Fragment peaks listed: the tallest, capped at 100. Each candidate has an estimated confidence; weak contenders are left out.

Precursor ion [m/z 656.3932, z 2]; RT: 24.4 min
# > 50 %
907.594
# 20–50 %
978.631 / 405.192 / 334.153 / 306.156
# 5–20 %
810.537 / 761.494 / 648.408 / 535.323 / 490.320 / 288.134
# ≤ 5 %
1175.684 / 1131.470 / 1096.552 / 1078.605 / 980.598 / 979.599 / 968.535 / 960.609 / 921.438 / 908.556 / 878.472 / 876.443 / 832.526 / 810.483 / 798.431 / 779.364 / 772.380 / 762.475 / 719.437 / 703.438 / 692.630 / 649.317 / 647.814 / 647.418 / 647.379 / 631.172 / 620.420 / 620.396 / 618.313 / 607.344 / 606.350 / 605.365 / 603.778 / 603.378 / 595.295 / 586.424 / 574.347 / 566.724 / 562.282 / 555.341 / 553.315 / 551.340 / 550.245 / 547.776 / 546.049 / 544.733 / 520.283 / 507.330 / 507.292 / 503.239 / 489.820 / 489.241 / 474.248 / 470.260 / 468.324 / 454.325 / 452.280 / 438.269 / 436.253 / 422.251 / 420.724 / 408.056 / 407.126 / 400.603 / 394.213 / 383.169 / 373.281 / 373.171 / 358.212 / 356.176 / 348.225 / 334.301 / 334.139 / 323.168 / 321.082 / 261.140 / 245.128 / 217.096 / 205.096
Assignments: 373.281 = y3+ | 810.537 = y7+ | 907.594 = y8+ | 978.631 = y9+ | 489.820 = y9++ | 334.153 = b2+ | 405.192 = b3+ | 574.347 = y10-NH3++ | 306.156 = a2+ | 647.379 = precursor-H2O++ | 323.168 = internal PPQ | 436.253 = internal PPQL | 438.269 = internal PQLV | 535.323 = internal PPQLV | 648.408 = internal PPQLVI
Assignment: FWAPPQLVILK, 0.90
Mods: none
Calculated monoisotopic mass: 1310.7751 Da
Precursor error: -2.5 ppm
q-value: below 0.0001
Source protein: Vacuolar morphogenesis protein 6 (VAM6, Q07468)
Organism: Saccharomyces cerevisiae
Precursor neutral mass: 1310.772 Da

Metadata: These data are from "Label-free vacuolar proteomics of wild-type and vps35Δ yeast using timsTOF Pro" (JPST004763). Material from Saccharomyces cerevisiae was analysed. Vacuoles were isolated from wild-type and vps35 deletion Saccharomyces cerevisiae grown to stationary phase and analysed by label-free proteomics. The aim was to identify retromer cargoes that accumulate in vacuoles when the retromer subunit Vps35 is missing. Experimental condition: strain: BY4741; material: isolated vacuoles; genotype: vps35 deletion; time: stationary phase. enzyme=trypsin. The mass spectrometer was timsTOF Pro.